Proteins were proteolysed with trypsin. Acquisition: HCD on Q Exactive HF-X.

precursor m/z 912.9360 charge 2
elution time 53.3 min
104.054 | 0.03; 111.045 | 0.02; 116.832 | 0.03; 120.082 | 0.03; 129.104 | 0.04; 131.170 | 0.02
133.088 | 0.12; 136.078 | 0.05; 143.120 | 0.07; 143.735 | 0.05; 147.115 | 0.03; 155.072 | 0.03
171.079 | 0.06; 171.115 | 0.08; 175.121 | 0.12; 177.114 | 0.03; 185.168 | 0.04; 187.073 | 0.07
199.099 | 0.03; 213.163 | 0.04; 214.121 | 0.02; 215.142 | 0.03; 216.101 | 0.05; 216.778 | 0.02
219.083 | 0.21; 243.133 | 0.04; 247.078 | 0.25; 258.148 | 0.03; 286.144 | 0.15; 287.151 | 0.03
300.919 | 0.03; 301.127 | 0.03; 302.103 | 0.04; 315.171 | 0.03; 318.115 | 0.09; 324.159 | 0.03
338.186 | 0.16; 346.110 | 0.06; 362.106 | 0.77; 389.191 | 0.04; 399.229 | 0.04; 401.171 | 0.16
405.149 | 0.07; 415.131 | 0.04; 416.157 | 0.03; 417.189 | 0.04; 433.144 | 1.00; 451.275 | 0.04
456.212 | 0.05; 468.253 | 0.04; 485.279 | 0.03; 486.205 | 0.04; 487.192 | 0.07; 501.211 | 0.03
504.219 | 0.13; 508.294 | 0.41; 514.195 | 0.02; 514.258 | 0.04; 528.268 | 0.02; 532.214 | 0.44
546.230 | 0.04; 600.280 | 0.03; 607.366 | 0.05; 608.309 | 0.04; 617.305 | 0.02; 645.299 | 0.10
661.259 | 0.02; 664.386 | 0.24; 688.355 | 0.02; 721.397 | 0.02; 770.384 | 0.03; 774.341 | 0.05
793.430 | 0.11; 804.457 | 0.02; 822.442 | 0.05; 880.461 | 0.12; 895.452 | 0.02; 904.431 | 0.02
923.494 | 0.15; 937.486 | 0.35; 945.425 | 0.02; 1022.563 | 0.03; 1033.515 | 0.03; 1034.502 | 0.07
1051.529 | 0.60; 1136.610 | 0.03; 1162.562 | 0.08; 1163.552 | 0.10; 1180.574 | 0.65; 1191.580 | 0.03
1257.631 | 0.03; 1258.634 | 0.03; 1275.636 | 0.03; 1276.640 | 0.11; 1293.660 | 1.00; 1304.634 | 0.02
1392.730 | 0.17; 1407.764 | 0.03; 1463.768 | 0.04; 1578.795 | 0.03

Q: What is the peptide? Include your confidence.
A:
  DMDAVLENGSEGVGLYR | almost certain

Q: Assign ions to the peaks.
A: 104.054 is M immonium, 136.078 is Y immonium, 143.120 is internal-AV-CO, 171.115 is internal-AV, 175.121 is y1, 185.168 is internal-VL-CO, 187.073 is internal-DA, 213.163 is internal-VL, 214.121 is internal-GVG, 219.083 is a2, 247.078 is b2, 286.144 is internal-DAV, 318.115 is internal-MDA, 338.186 is y2, 362.106 is b3, 399.229 is internal-DAVL, 405.149 is a4, 415.131 is b4-H2O, 417.189 is internal-MDAV, 433.144 is b4, 451.275 is y3, 504.219 is a5, 508.294 is y4, 532.214 is b5, 607.366 is y5, 617.305 is a6, 645.299 is b6, 664.386 is y6, 688.355 is y13-NH3++, 774.341 is b7, 793.430 is y7, 880.461 is y8, 904.431 is p-NH3++, 937.486 is y9, 1033.515 is y10-H2O, 1034.502 is y10-NH3, 1051.529 is y10, 1162.562 is y11-H2O, 1163.552 is y11-NH3, 1180.574 is y11, 1276.640 is y12-NH3, 1293.660 is y12, 1392.730 is y13, 1463.768 is y14, 1578.795 is y15

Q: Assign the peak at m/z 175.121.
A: m/z 175.121, ion y1, the last residue (R), charge 1+.

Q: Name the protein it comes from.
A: Phosphoenolpyruvate-protein phosphotransferase (ptsP, A0AB35G1P4, Leuconostoc gelidum), residues 282 to 298; it is shared, with other genes numbering 1.

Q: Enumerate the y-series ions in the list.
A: y1, y2, y3, y4, y5, y6, y7, y8, y9, y10, y11, y12, y13, y14 and y15.